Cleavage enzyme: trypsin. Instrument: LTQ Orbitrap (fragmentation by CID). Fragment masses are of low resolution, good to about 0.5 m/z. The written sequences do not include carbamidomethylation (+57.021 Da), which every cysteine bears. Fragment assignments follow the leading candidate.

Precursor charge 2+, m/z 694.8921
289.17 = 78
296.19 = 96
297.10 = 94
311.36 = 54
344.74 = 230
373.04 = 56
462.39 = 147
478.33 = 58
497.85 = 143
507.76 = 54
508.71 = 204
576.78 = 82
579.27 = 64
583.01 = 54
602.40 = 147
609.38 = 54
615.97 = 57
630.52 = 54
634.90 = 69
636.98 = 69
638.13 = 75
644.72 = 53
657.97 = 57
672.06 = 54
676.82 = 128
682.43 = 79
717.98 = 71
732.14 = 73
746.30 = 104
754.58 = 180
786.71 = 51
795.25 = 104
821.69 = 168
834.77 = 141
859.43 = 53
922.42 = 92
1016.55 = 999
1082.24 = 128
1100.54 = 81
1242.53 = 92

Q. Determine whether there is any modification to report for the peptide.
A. No, none.

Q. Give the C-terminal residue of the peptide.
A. Arginine (R).

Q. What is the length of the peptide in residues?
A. It has 13 residues.

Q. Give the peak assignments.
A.
289.17: y(3)+
1016.55: y(9)+
508.71: y(9)++
373.04: b(4)+
746.30: b(7)+
1100.54: b(10)+

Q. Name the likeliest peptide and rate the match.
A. LAGMPLYQLLGGR
Match probability: 99%
Other candidates: none

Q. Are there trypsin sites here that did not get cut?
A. No, none.

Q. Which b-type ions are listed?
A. b4, b7 and b10.

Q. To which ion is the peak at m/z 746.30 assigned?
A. The peak at m/z 746.30 is assigned to b(7)+, which represents the first 7 residues (LAGMPLY), charge 1+.

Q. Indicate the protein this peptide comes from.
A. Mannonate dehydratase (C8U37_10439, A0A2T5INJ3), residues 104 to 116.